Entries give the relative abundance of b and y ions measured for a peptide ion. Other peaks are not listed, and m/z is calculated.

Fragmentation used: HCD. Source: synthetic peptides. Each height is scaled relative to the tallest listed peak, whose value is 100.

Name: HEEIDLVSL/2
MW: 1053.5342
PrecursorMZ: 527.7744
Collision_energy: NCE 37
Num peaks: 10
110.071 26 Imm-H
132.102 71 y1
219.134 77 y2
267.109 43 b2
312.635 1 b5 2+
396.151 25 b3
509.235 18 b4
624.262 100 b5
737.346 41 b6
836.415 5 b7

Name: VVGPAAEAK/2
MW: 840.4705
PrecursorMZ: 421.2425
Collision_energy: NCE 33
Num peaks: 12
147.113 27 y1
199.144 28 b2
218.150 18 y2
256.166 5 b3
293.663 22 y6 2+
322.174 4 y7 2+
347.193 17 y3
418.230 21 y4
489.267 20 y5
586.320 19 y6
643.341 100 y7
742.409 17 y8

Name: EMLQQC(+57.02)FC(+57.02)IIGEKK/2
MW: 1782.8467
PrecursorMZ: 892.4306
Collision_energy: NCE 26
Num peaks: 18
147.113 13 y1
261.090 61 b2
275.208 39 y2
374.174 11 b3
461.272 100 y4
502.233 35 b4
574.356 47 y5
630.292 9 b5
687.440 11 y6
705.847 68 y11 2+
762.389 95 y12 2+
827.909 14 y13 2+
847.471 32 y7
994.539 47 y8
1154.570 89 y9
1210.505 12 b9
1282.628 84 y10
1410.687 11 y11

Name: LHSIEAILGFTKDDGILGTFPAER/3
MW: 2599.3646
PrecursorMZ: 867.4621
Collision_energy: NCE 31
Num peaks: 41
175.119 9 y1
251.150 100 b2
338.182 24 b3
375.199 2 y3
451.266 5 b4
472.251 25 y4
580.309 7 b5
619.320 11 y5
651.346 18 b6
709.867 6 y13 2+
713.390 2 b13 2+
720.367 10 y6
760.391 6 y14 2+
764.430 18 b7
770.904 3 b14 2+
777.389 50 y7
799.415 4 b15 2+
833.925 3 y15 2+
855.957 4 b16 2+
862.436 16 y16 2+
877.514 10 b8
890.473 44 y8
912.499 3 b17 2+
918.978 10 y17 2+
934.536 6 b9
975.520 6 y18 2+
1003.557 4 y9
1011.039 8 y19 2+
1060.579 18 y10
1075.560 11 y20 2+
1081.604 4 b10
1132.102 10 y21 2+
1175.605 48 y11
1175.618 48 y22 2+
1182.652 3 b11
1290.632 17 y12
1418.727 5 y13
1519.775 5 y14
1666.844 2 y15
1723.865 5 y16
1836.949 2 y17

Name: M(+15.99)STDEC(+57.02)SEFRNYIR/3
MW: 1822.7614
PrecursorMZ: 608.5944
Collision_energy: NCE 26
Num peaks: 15
175.119 5 y1
235.075 24 b2
288.203 1 y2
336.122 2 b3
361.209 3 y5 2+
434.743 17 y6 2+
451.149 2 b4
499.264 6 y7 2+
542.780 23 y8 2+
565.309 1 y4
622.796 41 y9 2+
687.317 45 y10 2+
744.830 77 y11 2+
795.354 100 y12 2+
838.870 57 y13 2+

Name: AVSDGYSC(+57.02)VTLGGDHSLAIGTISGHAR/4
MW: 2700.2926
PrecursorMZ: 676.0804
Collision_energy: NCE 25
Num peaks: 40
147.417 3 y4 3+
171.113 76 b2
175.119 4 y1
258.145 16 b3
264.138 7 y5 2+
320.680 5 y6 2+
371.204 2 y7 2+
373.172 6 b4
383.215 4 y3
399.714 11 y8 2+
430.193 4 b5
440.236 10 y4
456.257 8 y9 2+
491.775 4 y10 2+
497.927 3 y15 3+
516.934 5 y16 3+
527.268 38 y5
554.629 3 y17 3+
588.311 9 y18 3+
593.257 8 b6
621.334 7 y19 3+
640.353 9 y6
674.678 16 y20 3+
703.688 52 y21 3+
741.400 10 y7
746.387 9 y15 2+
758.043 16 y22 3+
774.898 52 y16 2+
777.050 35 y23 3+
798.422 33 y8
815.392 24 y24 3+
831.440 24 y17 2+
844.403 100 y25 3+
881.963 52 y18 2+
895.904 5 b18 2+
911.506 8 y9
931.498 19 y19 2+
982.543 5 y10
1011.513 15 y20 2+
1055.029 32 y21 2+

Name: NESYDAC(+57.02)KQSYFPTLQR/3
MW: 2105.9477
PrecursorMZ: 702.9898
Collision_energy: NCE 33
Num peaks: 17
175.119 14 y1
244.093 28 b2
303.178 2 y2
307.685 14 y5 2+
331.125 7 b3
416.262 8 y3
517.309 13 y4
614.362 100 y5
634.343 2 y10 2+
761.430 38 y6
807.391 4 y13 2+
888.922 4 y14 2+
924.494 18 y7
932.438 11 y15 2+
1011.526 29 y8
1139.584 20 y9
1267.679 4 y10

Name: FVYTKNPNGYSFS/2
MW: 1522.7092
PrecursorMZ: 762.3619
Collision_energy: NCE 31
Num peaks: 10
247.144 100 b2
253.118 54 y2
410.207 17 b3
753.393 17 b6
771.331 36 y7
885.374 16 y8
964.489 9 b8
1013.469 22 y9
1114.516 24 y10
1277.580 54 y11

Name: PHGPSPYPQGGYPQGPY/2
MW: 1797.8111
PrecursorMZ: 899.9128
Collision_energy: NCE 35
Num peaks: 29
182.081 4 y1
235.119 25 b2
279.134 100 y2
292.140 6 b3
336.155 54 y3
389.193 2 b4
464.214 5 y4
476.225 13 b5
481.230 2 b9 2+
509.741 2 b10 2+
538.251 8 b11 2+
561.267 65 y5
573.278 3 b6
619.783 4 b12 2+
668.309 1 b13 2+
724.330 4 y6
732.339 1 b14 2+
736.341 41 b7
760.849 1 b15 2+
833.394 2 b8
851.386 1 y16 2+
961.453 11 b9
1018.474 6 b10
1063.484 5 y10
1075.496 19 b11
1238.559 54 b12
1335.612 2 b13
1463.670 10 b14
1520.692 9 b15

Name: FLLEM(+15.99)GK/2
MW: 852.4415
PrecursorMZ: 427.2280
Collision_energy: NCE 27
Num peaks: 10
147.113 2 y1
204.134 2 y2
261.160 21 b2
297.152 2 y5 2+
351.170 13 y3
353.694 2 y6 2+
374.244 1 b3
480.212 16 y4
593.296 100 y5
706.380 20 y6

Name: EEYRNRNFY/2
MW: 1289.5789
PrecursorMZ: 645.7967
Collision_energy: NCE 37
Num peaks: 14
182.081 28 y1
259.092 27 b2
329.150 20 y2
424.704 27 b6 2+
435.222 60 y6 2+
443.193 4 y3
481.726 32 b7 2+
516.754 100 y7 2+
555.260 35 b8 2+
578.257 12 b4
581.275 26 y8 2+
599.294 11 y4
692.300 7 b5
713.337 45 y5

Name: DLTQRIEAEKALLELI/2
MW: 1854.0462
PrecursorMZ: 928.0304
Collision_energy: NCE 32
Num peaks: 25
132.102 6 y1
229.118 12 b2
245.186 20 y2
330.166 6 b3
374.229 5 y3
487.313 4 y4
528.770 2 b9 2+
592.817 13 b10 2+
600.397 3 y5
614.326 26 b5
628.336 86 b11 2+
684.878 68 b12 2+
699.422 5 y12 2+
727.410 75 b6
741.420 26 b13 2+
799.529 3 y7
805.941 74 b14 2+
856.452 68 b7
862.483 57 b15 2+
870.517 11 y15 2+
927.489 54 b8
1056.532 100 b9
1184.627 28 b10
1255.664 18 b11
1368.748 15 b12

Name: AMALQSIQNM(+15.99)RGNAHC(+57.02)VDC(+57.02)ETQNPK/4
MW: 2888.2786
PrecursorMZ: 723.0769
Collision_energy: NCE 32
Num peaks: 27
147.113 13 y1
203.085 98 b2
244.166 68 y2
274.122 100 b3
358.208 13 y3
387.206 10 b4
486.267 5 y4
515.265 5 b5
587.315 12 y5
694.290 26 y11 2+
716.345 7 b13 2+
716.357 7 y6
725.642 9 y18 3+
763.337 11 y19 3+
792.348 52 y20 3+
835.034 45 y21 3+
872.729 31 y22 3+
876.388 23 y7
896.408 45 y23 3+
991.415 30 y8
1023.931 8 y17 2+
1087.960 10 y18 2+
1090.483 22 y9
1144.502 8 y19 2+
1188.018 9 y20 2+
1250.514 22 y10
1387.573 7 y11

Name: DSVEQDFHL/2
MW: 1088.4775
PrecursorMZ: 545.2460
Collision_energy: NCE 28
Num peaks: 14
132.102 3 y1
203.066 26 b2
269.161 24 y2
302.135 8 b3
330.161 2 y5 2+
394.682 2 y6 2+
416.229 15 y3
431.177 5 b4
444.217 12 y7 2+
487.733 1 y8 2+
531.256 20 y4
659.315 39 y5
788.357 100 y6
887.426 28 y7